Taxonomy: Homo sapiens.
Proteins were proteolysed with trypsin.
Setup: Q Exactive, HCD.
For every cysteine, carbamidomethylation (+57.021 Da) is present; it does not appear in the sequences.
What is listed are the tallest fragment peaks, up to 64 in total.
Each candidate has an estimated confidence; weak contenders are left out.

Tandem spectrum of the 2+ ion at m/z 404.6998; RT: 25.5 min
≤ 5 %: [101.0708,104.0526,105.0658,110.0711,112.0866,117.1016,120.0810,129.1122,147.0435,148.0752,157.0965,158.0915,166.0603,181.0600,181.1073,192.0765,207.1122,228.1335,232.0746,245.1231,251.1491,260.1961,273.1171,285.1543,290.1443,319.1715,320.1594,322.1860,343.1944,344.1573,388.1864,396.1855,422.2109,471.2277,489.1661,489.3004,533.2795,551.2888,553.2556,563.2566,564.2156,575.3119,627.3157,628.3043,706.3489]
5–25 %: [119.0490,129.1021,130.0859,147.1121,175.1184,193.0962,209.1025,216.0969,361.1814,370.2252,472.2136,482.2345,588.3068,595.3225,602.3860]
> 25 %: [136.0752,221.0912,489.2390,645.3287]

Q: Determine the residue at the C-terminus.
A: Arginine, symbol R.

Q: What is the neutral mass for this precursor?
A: Computed: 807.385 Da. Method: (m/z − 1.00728) × 2.

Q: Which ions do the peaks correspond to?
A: 101.0708 is imm. Q, 112.0866 is imm. R-NH3, 129.1021 is internal-GV-CO, 129.1122 is imm. R, 136.0752 is imm. Y, 157.0965 is internal-GV, 158.0915 is y1-NH3, 175.1184 is y1, 193.0962 is a2, 221.0912 is b2, 228.1335 is internal-VQ, 245.1231 is y4++, 273.1171 is y2-NH3, 285.1543 is internal-GVQ, 290.1443 is y2, 320.1594 is b3, 344.1573 is y3-NH3, 361.1814 is y3, 396.1855 is parent-NH3++, 471.2277 is y4-H2O, 472.2136 is y4-NH3, 489.2390 is y4, 588.3068 is y5, 627.3157 is y6-H2O, 628.3043 is y6-NH3, 645.3287 is y6

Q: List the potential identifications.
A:
1) YGVQADR: secure

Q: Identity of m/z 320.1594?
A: The m/z 320.1594 peak is b3, meaning the first 3 residues (YGV), charge 1+.

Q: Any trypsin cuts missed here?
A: There are none.

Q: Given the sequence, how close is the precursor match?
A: Against the calculated m/z of 404.7010, the error is -3.1 ppm.

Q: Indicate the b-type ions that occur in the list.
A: b2 and b3.